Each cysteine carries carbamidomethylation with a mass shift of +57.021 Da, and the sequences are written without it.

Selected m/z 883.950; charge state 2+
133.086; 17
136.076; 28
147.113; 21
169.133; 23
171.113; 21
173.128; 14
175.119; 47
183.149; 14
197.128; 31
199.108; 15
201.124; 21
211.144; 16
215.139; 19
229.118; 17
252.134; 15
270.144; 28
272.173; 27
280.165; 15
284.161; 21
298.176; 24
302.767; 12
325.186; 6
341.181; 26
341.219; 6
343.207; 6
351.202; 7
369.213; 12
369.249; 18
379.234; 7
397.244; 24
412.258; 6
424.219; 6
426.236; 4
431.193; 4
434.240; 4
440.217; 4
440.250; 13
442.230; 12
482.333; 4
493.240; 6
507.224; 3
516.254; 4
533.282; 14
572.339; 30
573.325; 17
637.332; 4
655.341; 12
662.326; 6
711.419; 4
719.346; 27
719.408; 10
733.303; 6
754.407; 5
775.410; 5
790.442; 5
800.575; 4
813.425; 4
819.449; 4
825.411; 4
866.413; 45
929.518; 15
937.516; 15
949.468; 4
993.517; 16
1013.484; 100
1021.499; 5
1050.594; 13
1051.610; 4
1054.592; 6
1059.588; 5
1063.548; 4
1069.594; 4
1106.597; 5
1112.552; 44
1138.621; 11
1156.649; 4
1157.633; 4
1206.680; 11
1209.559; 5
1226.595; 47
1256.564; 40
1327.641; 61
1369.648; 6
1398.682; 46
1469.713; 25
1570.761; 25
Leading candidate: VPTAATNVFFGEW(kyn)APR
Assignment confidence: high
Next best: none
Mods: oxidation to kynurenine on W13 | Elemental formula: C82H119N21O23 | Theoretical neutral mass: 1765.8788 Da | Precursor neutral mass: 1765.885 Da | Order not fixed by the main ion series: V1-P2
Ion assignments:
m/z 175.119: y1
m/z 272.173: y2
m/z 343.207: y3
m/z 533.282: y4
m/z 662.326: y5
m/z 719.346: y6
m/z 866.413: y7
m/z 1013.484: y8
m/z 1112.552: y9
m/z 1226.595: y10
m/z 1327.641: y11
m/z 1398.682: y12
m/z 1469.713: y13
m/z 1570.761: y14
m/z 197.128: b2
m/z 298.176: b3
m/z 369.213: b4
m/z 440.250: b5
m/z 655.341: b7
m/z 754.407: b8
m/z 516.254: y4-NH3
m/z 1209.559: y10-NH3
m/z 825.411: y15-H2O(2+)
m/z 280.165: b3-H2O
m/z 351.202: b4-H2O
m/z 637.332: b7-H2O
m/z 169.133: a2
m/z 341.219: a4
m/z 412.258: a5
m/z 171.113: int PT-CO
m/z 199.108: int PT
m/z 252.134: int PTA-H2O
m/z 270.144: int PTA
m/z 341.181: int PTAA
m/z 442.230: int PTAAT

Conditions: The digest was prepared with trypsin. The peptides were measured on Q Exactive.